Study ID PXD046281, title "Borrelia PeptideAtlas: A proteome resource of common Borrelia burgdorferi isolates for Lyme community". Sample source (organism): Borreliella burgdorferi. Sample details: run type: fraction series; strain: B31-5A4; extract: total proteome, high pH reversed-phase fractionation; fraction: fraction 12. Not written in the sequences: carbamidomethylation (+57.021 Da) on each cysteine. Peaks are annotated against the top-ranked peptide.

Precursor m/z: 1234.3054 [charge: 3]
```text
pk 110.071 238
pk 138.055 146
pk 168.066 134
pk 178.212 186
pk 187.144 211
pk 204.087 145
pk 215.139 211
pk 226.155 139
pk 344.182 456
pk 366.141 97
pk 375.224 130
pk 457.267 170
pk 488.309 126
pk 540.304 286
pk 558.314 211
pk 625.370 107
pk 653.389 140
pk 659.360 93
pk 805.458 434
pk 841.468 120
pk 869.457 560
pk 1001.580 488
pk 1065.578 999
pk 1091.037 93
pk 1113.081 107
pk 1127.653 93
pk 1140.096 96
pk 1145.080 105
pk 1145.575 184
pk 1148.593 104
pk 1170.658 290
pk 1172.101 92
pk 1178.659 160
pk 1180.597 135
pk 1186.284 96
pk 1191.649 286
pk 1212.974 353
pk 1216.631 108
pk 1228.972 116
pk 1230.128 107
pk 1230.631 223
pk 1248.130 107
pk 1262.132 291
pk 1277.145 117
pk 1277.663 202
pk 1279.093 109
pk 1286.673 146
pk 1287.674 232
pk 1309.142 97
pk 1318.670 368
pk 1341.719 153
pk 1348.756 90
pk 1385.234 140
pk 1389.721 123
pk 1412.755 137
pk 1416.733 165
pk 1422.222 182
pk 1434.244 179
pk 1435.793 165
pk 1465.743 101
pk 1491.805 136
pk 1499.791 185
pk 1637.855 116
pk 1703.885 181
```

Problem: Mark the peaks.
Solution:
y3: 375.224
y4: 488.309
y5: 625.370
y7: 869.457
y9: 1065.578
y10: 1178.659
y11: 1341.719
y12: 1412.755
y13: 1499.791
y22^2: 1309.142
b2: 215.139
b3: 344.182
b4: 457.267
b5: 558.314
b13: 1491.805
b15: 1703.885
b20^2: 1145.080
b21^2: 1180.597
b22^2: 1262.132
b23^2: 1318.670
b25^2: 1416.733
y7-CH4SO: 805.458
y9-CH4SO: 1001.580
y12-CH4SO: 1348.756
y13-CH4SO: 1435.793
y22-CH4SO^2: 1277.145
b5-H2O: 540.304
b6-H2O: 653.389
b8-H2O: 841.468
a2: 187.144
precursor-CH4SO^3: 1212.974
int PK: 226.155
Imm-H: 110.071
b20^2 iso1: 1145.575
y22-CH4SO^2 iso1: 1277.663

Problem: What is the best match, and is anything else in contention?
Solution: TLEITLTSPKPYFPDM[Oxidation]LTHSAYIPVPM[Oxidation]HIVEK (confidence 0.99)

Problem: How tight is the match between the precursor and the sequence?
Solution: The theoretical value, m/z 1234.3050, yields a relative error of +0.3 ppm.

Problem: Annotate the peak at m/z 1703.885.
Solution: Ion b15 is the peak at m/z 1703.885: the first 15 residues (TLEITLTSPKPYFPD), charge 1+.

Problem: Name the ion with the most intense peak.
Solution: The peak at m/z 1065.578 is assigned to y9, which represents the last 9 residues (PVPMHIVEK), charge 1+.

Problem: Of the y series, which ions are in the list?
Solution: y3, y4, y5, y7, y9, y10, y11, y12, y13 and y22.